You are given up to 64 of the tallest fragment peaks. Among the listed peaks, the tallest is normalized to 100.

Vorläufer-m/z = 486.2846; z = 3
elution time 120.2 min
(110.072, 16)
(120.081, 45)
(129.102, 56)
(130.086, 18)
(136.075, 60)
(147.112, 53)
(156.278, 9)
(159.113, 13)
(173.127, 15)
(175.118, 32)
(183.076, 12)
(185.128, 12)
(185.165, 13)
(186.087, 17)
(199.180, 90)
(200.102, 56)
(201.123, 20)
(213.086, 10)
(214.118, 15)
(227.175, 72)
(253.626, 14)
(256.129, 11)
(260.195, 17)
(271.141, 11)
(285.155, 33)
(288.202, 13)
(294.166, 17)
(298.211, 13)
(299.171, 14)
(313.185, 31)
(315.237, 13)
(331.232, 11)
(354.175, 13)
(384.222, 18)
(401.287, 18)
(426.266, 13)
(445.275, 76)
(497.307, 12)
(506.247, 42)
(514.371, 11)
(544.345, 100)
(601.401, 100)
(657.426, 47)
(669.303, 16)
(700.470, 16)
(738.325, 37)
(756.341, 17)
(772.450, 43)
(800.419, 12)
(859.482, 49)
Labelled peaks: 129.102 -> y1-H2O, 130.086 -> y1-NH3, 147.112 -> y1, 185.128 -> int. LA, 186.087 -> int. NA, 199.180 -> a2, 200.102 -> int. AQ, 214.118 -> int. VN, 227.175 -> b2, 260.195 -> y2, 271.141 -> int. AQA, 285.155 -> int. VNA, 298.211 -> b3, 299.171 -> int. NAI, 313.185 -> int. LAQ, 331.232 -> y3, 384.222 -> int. LAQA, 426.266 -> b4, 445.275 -> y4, 497.307 -> b5, 544.345 -> y5, 657.426 -> y6, 772.450 -> y7, 800.419 -> b8, 859.482 -> y8
Sequences that fit:
  ILAQATSDLVNAIK	secure, 99%
Theoretical neutral mass: 1455.8297 Da
Mass error: +1.6 ppm
Cleavages seen: 12 of 13
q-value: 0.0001
Precursor neutral mass: 1455.832 Da
Order taken from the database: none

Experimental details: Protein digestion was performed with trypsin. Note that the instrument was Q Exactive Plus.